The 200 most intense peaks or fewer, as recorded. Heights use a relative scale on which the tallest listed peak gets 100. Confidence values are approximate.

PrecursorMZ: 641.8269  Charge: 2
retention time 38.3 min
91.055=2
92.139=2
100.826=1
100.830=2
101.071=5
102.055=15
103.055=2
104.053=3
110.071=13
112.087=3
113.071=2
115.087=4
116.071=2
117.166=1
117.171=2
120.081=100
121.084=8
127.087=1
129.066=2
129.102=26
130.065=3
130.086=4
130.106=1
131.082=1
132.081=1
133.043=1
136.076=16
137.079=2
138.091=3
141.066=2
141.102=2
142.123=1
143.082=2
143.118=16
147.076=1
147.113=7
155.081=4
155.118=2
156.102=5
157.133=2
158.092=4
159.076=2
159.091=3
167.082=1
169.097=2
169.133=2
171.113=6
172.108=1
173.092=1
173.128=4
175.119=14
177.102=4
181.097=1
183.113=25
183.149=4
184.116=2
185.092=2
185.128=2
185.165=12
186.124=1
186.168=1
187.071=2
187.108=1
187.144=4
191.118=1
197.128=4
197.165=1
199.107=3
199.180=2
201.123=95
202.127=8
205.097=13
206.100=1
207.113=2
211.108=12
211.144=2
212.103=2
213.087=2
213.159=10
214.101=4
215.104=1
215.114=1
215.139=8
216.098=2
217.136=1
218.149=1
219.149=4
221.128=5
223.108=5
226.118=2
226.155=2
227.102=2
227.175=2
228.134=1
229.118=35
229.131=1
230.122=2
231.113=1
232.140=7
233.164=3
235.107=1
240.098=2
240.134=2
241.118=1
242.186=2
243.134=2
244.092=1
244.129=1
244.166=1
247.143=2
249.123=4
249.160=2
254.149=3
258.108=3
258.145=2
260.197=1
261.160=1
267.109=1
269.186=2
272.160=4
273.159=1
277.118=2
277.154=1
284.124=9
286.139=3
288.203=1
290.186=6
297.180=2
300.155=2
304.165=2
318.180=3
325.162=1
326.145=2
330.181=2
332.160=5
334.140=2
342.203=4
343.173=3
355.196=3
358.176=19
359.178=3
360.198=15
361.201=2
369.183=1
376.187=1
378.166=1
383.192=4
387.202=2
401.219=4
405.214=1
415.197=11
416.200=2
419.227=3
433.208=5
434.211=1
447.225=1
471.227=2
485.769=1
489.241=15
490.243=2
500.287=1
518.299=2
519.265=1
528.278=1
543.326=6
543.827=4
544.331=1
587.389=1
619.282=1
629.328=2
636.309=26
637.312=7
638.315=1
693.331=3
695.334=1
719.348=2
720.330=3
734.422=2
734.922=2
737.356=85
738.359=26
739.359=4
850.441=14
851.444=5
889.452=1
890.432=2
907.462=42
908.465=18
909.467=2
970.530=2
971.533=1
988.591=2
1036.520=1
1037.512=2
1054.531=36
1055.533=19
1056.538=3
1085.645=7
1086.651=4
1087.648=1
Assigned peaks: 101.071 Q immonium, 102.055 a1, 112.087 R-17 immonium, 120.081 F immonium, 121.084 F immonium M+1, 143.118 internal GI-28, 158.092 y1-17, 171.113 internal GI, 175.119 y1, 177.102 internal FG-28, 187.144 internal IT-28, 197.128 internal IT-18, 201.123 a2, 202.127 a2 M+1, 205.097 internal FG, 206.100 internal FG M+1, 211.108 b2-18, 215.114 y2-17, 215.139 internal IT, 219.149 internal VF-28, 221.128 internal TF-28, 229.118 b2, 230.122 b2 M+1, 231.113 internal TF-18, 232.140 y2, 240.098 internal EQ-18, 247.143 internal VF, 249.123 internal TF, 254.149 internal GIT-18, 258.108 internal EQ, 272.160 internal GIT, 277.118 internal FE, 304.165 internal VFG, 318.180 internal FGI, 343.173 y3-17, 358.176 b3-18, 359.178 b3-18 M+1, 360.198 y3, 361.201 y3 M+1, 369.183 y6(2+), 376.187 b3, 378.166 internal TFE, 405.214 a4, 415.197 b4-18, 416.200 b4-18 M+1, 419.227 internal FGIT, 433.208 b4, 434.211 b4 M+1, 471.227 y4-18, 489.241 y4, 490.243 y4 M+1, 528.278 b5-18, 619.282 y5-17, 629.328 b6-18, 636.309 y5, 637.312 y5 M+1, 638.315 y5 M+2, 719.348 y6-18, 720.330 y6-17, 737.356 y6, 738.359 y6 M+1, 739.359 y6 M+2, 850.441 y7, 851.444 y7 M+1, 889.452 y8-18, 890.432 y8-17, 907.462 y8, 908.465 y8 M+1, 909.467 y8 M+2, 1036.520 y9-18, 1037.512 y9-17, 1054.531 y9, 1055.533 y9 M+1, 1056.538 y9 M+2
Hits:
* EVFGITFEQGR - 0.99
Molecular formula: C58H87N15O18
Bonds covered: 9 of 10
Protein match: AICARFT/IMPCHase bienzyme (purH, C7GEX3)
Location: 180-190
Taxon: Roseburia intestinalis
Precursor neutral mass: 1281.639 Da
Residues whose order the peaks leave open: E1-V2

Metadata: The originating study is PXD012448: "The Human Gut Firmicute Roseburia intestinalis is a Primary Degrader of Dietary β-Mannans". The sample is from Roseburia intestinalis L1-82. Sample conditions: strain: L1-82; genome: PRJNA30005; medium: YCFA with 0.5% glucose; time: mid-exponential phase. Proteolysis was carried out with trypsin. The fragmentation method was HCD, and the measurements were made on Q Exactive.